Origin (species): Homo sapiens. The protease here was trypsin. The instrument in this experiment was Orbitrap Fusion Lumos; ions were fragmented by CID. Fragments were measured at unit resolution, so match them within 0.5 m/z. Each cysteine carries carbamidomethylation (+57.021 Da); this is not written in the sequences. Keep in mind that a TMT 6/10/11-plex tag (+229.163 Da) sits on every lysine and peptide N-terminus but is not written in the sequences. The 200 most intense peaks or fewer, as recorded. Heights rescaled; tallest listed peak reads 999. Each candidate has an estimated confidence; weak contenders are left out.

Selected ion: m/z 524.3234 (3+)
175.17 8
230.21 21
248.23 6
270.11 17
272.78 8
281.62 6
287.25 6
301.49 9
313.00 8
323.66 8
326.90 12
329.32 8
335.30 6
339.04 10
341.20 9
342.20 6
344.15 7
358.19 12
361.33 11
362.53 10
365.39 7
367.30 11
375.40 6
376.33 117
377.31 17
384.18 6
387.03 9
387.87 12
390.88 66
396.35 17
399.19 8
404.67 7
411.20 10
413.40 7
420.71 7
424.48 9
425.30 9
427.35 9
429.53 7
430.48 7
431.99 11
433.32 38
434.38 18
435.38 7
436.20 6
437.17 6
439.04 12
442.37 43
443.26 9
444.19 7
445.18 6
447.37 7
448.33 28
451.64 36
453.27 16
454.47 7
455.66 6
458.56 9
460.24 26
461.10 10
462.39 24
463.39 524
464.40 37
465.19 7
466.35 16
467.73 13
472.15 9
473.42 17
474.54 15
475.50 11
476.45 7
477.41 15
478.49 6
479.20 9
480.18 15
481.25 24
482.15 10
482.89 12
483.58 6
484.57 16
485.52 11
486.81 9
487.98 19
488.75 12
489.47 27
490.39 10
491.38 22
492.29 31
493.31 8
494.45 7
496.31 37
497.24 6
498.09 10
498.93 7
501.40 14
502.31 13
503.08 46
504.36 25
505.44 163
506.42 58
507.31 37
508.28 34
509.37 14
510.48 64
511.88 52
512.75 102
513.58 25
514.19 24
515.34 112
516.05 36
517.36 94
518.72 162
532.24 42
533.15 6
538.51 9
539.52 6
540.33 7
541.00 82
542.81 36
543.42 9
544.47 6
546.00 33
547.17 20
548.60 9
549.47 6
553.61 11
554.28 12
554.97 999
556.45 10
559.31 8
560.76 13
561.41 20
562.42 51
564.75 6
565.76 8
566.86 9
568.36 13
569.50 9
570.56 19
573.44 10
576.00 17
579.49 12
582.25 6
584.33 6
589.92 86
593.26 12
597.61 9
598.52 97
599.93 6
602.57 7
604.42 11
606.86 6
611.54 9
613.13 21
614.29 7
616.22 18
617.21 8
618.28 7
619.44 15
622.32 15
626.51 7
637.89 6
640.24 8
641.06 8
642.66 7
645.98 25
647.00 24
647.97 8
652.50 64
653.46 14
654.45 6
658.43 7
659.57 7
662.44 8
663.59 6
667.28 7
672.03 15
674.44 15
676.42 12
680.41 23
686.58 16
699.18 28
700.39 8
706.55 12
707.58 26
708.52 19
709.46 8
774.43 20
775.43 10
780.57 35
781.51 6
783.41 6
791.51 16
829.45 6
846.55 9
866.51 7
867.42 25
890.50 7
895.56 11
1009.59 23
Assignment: VLPIQDNVSK (99%)
Error: -0.8 ppm
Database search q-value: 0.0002
Measured neutral mass: 1569.948 Da
Order not fixed by the main ion series: V1-L2, P3-I4
What each peak is:
376.33	y1
377.31	y1+i
390.88	b5^2
442.37	b2
443.26	b2+i
448.33	b6^2
460.24	y6^2
463.39	y2
464.40	y2+i
505.44	b7^2
518.72	p-18^3
554.97	b8^2
562.42	y3
598.52	b9^2
652.50	b4
653.46	b4+i
774.43	y5-17
775.43	y5-17+i
780.57	b5
781.51	b5+i
1009.59	b7